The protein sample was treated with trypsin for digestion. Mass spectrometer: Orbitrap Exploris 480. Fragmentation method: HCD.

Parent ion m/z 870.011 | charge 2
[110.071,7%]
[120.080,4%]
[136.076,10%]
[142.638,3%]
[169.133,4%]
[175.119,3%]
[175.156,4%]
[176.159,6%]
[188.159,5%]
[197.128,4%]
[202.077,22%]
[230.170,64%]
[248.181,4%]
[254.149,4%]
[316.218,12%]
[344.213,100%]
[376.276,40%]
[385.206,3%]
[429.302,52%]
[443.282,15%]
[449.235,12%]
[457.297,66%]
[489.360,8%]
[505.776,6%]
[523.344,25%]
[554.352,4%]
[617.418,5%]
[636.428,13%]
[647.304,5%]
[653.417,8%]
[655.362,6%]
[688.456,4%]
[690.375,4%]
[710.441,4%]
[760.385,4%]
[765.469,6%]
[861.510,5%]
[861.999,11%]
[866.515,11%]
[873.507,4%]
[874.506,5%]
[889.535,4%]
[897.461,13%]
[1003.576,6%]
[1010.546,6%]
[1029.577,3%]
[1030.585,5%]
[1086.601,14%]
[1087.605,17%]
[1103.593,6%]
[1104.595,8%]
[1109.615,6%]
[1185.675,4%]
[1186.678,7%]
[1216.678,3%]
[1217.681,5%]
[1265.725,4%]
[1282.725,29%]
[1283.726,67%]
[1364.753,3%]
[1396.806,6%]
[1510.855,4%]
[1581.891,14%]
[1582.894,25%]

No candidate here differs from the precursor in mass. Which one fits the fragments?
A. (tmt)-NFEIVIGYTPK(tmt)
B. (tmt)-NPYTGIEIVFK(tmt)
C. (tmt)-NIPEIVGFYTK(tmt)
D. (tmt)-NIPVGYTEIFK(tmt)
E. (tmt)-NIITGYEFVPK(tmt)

(tmt)-NIPVGYTEIFK(tmt), listed as D. Counting the matched b and y ions gives 2 for A, 4 for B, 6 for C, 17 for D and 4 for E.

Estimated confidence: firm
Assignments: 120.080 immonium F | 136.076 immonium Y | 169.133 internal PV-CO | 197.128 internal PV | 230.170 tag ion | 254.149 internal PVG | 316.218 a_1 | 344.213 b_1 | 376.276 y_1 | 429.302 a_2 | 457.297 b_2 | 523.344 y_2 | 554.352 b_3 | 636.428 y_3 | 647.304 internal PVGYTE | 653.417 b_4 | 710.441 b_5 | 765.469 y_4 | 866.515 y_5 | 873.507 b_6 | 874.506 b_6 isotope | 1029.577 y_6 | 1086.601 y_7 | 1087.605 y_7 isotope | 1103.593 b_8 | 1185.675 y_8 | 1216.678 b_9 | 1282.725 y_9